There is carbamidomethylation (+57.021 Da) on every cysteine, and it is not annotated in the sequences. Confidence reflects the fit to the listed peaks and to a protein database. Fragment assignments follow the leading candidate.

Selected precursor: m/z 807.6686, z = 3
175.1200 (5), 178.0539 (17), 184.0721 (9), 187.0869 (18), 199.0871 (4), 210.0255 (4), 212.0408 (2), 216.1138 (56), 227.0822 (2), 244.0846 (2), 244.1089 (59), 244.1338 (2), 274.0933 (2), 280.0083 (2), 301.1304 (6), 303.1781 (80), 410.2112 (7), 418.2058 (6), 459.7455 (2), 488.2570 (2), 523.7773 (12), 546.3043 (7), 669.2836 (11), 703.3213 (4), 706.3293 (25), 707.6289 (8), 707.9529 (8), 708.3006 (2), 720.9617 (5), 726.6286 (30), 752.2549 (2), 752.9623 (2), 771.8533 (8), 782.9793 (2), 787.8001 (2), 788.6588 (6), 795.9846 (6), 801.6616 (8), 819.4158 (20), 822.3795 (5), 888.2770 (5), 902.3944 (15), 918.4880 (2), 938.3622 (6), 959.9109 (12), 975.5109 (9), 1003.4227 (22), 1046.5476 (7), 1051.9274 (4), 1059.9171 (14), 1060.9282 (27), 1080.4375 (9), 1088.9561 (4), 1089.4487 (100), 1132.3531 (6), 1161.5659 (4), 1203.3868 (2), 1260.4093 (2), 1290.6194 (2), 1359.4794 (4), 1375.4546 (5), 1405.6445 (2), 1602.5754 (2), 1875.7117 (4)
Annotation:
* 175.1200 = y1+ +R
* 303.1781 = y2+ +Q
* 418.2058 = y3+ +D
* 546.3043 = y4+ +K
* 706.3293 = y5+ +C
* 819.4158 = y6+ +I
* 410.2112 = y6++
* 918.4880 = y7+ +V
* 459.7455 = y7++
* 975.5109 = y8+ +G
* 488.2570 = y8++
* 1046.5476 = y9+ +A
* 523.7773 = y9++
* 1161.5659 = y10+ +D
* 1290.6194 = y11+ +E
* 1405.6445 = y12+ +D
* 703.3213 = y12++
* 771.8533 = y13++ +H
* 822.3795 = y14++ +T
* 902.3944 = y15++ +C
* 959.9109 = y16++ +D
* 1003.4227 = y17++ +S
* 1060.9282 = y18++ +N[Deamidated]
* 707.6289 = y18+++
* 1089.4487 = y19++ +G
* 788.6588 = y20+++ +W
* 244.1089 = b2+ +GW
* 301.1304 = b3+ +G
* 1260.4093 = b11+
* 1375.4546 = b12+ +D
* 752.2549 = b14++ +AG
* 1602.5754 = b15+ +V
* 1875.7117 = b17+ +IC
* 938.3622 = b17++
* 1059.9171 = b19++ +KD
* 1051.9274 = y18-H2O++
* 1080.4375 = y19-H2O++
* 216.1138 = a2+
* 801.6616 = precursor-H2O+++
ID: GWGN[Deamidated]SDCTHDEDAGVICKDQR (confidence 99%)
Modifications: deamidation on N4 | Molecular formula: C96H145N31O39S2 | Mass error: +3.4 ppm | Explained intensity: 79% | From protein: Lysyl oxidase homolog 3 (LOXL3, P58215) | Residues: 128-148 | Protein's organism: Homo sapiens

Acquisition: Sampled organism(s): Homo sapiens. Protease: trypsin. Peptides were fragmented with HCD.